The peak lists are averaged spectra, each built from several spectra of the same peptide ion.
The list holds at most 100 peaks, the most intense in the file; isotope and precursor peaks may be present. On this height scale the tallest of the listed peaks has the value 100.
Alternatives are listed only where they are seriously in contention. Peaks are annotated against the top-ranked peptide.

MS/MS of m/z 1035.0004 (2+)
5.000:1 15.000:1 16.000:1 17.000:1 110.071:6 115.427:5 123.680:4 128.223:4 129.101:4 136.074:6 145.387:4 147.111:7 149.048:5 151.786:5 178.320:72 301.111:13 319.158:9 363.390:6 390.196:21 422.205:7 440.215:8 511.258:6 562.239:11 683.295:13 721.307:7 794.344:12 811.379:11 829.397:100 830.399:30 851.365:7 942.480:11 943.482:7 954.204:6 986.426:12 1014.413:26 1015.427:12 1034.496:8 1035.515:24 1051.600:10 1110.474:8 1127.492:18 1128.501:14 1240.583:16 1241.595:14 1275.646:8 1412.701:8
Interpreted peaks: 147.111 (y_1+), 319.158 (y_3+), 390.196 (y_4+), 562.239 (y_6+), 829.397 (y_9+), 942.480 (y_10+), 1275.646 (y_13+), 1412.701 (y_14+), 301.111 (b_3+), 1014.413 (b_9+), 1127.492 (b_10+), 1240.583 (b_11+), 129.101 (y_1-H2O+), 811.379 (y_9-H2O+), 1110.474 (b_10-NH3+), 986.426 (a_9+), 440.215 (PGLGD internal), 110.071 (immonium H), 136.074 (immonium Y), 830.399 (y_9+ 13C), 943.482 (y_10+ 13C), 1015.427 (b_9+ 13C), 1128.501 (b_10+ 13C), 1241.595 (b_11+ 13C)
Ranked matches:
1) DQGLNEHGYIIPGLGDAGDK: 99%
Calculated mass: 2067.9861 Da; Explained intensity: 65%; Protein match: Uracil phosphoribosyltransferase (upp, P0A8F0); Location: 184-203

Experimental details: Sample source (organism): Escherichia coli. Peptides were fragmented with HCD.